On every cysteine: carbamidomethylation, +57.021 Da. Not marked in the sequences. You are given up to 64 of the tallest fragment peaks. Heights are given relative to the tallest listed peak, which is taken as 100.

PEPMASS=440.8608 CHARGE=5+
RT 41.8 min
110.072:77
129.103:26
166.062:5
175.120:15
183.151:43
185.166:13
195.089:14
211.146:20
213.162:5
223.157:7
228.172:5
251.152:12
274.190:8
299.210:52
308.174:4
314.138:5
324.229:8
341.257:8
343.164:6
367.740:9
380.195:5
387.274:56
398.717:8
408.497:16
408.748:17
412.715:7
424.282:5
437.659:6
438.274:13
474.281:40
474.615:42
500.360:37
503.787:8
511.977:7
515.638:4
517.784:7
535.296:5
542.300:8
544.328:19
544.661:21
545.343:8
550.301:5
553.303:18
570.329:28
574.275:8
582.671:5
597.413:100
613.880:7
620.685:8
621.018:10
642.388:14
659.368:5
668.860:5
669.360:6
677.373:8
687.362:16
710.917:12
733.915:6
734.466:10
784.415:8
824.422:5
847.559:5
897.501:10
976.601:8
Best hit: KVINDPIHGHIELHPLLVR 0.99
Modified residues: none
Elemental formula: C101H166N30O25
Monoisotopic mass: 2199.2640 Da
Mass error: +1.6 ppm
Share of listed intensity explained: 77%
Bonds covered: 17 of 18
Protein match: Deoxynucleoside triphosphate triphosphohydrolase SAMHD1 (SAMHD1, Q9Y3Z3)
Stretches of unproven order: K1-V2
Labelled peaks: {"175.120": "y(1)", "274.190": "y(2)", "387.274": "y(3)", "500.360": "y(4)", "597.413": "y(5)", "299.210": "y(5)(2+)", "367.740": "y(6)(2+)", "847.559": "y(7)", "424.282": "y(7)(2+)", "976.601": "y(8)", "545.343": "y(9)(2+)", "613.880": "y(10)(2+)", "642.388": "y(11)(2+)", "710.917": "y(12)(2+)", "474.281": "y(12)(3+)", "511.977": "y(13)(3+)", "544.328": "y(14)(3+)", "582.671": "y(15)(3+)", "620.685": "y(16)(3+)", "228.172": "b(2)", "341.257": "b(3)", "570.329": "b(5)", "677.373": "b(12)(2+)", "733.915": "b(13)(2+)", "535.296": "b(14)(3+)", "211.146": "b(2)-NH3", "324.229": "b(3)-NH3", "438.274": "b(4)-NH3", "553.303": "b(5)-NH3", "668.860": "b(12)-NH3(2+)", "185.166": "int VI-CO", "195.089": "int HG", "213.162": "int VI", "223.157": "int IH-CO", "251.152": "int IH", "308.174": "int IHG", "343.164": "int IND", "380.195": "int HIE", "110.072": "imm H", "474.615": "y(12)(3+) iso1", "544.661": "y(14)(3+) iso1", "621.018": "y(16)(3+) iso1", "669.360": "b(12)-NH3(2+) iso1"}

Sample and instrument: The sample comes from Homo sapiens. Fragmentation type: HCD.